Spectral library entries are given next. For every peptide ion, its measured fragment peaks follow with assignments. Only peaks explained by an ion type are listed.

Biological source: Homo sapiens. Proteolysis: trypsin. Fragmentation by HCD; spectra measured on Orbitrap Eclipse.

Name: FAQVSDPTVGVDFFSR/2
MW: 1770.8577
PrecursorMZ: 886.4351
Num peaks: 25
120.081 15 Imm-F
175.119 3 y1
191.118 8 a2
200.102 6 internal AQ
200.140 6 internal QV-CO
219.113 10 b2
228.134 8 internal QV
258.144 2 internal TVG
299.172 3 internal AQV
347.171 34 b3
418.245 4 a4
446.236 4 b4
556.286 17 y4
562.793 4 y10^2
671.315 6 y5
768.371 3 y14-H2O^2
770.383 3 y6
827.404 22 y7
926.474 7 y8
1027.524 8 y9
1106.556 3 y10-H2O
1124.571 100 y10
1239.599 13 y11
1326.628 39 y12
1425.697 14 y13
Chance of being right: 0.99

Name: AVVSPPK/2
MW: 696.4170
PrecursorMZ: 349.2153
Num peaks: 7
129.102 100 y1-H2O
143.117 45 a2
171.112 15 b2
341.219 39 y3
410.235 8 y4-H2O
428.252 13 y4
527.314 17 y5
Chance of being right: 0.98